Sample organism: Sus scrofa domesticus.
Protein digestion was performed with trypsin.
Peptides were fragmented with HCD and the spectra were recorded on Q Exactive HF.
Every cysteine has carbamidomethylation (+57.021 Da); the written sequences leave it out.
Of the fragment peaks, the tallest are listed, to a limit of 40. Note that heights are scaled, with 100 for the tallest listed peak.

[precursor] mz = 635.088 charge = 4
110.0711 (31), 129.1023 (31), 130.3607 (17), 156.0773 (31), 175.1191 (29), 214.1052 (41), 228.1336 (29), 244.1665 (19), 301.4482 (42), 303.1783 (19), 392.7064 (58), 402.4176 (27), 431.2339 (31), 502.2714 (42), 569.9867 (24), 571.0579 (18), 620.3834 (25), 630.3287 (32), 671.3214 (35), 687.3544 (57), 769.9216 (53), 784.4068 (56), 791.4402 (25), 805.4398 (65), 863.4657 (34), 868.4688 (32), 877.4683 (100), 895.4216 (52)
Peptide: LGPRPVPPPRPESTGASGPGQAQQR
Assignment confidence: strong, 90%
Mods: none; Elemental formula: C108H177N37O34; Calculated mass: 2536.3259 Da; Share of listed intensity explained: 57%; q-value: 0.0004; Residues the ladder does not order: L1-V6, P7-G15, S17-G18
Peak annotations:
  175.1191 y1
  303.1783 y2
  431.2339 y3
  502.2714 y4
  630.3287 y5
  687.3544 y6
  784.4068 y7
  392.7064 y7(2+)
  620.3834 b6
  769.9216 b15(2+)
  805.4398 b16(2+)
  877.4683 b18(2+)
  868.4688 b18-H2O(2+)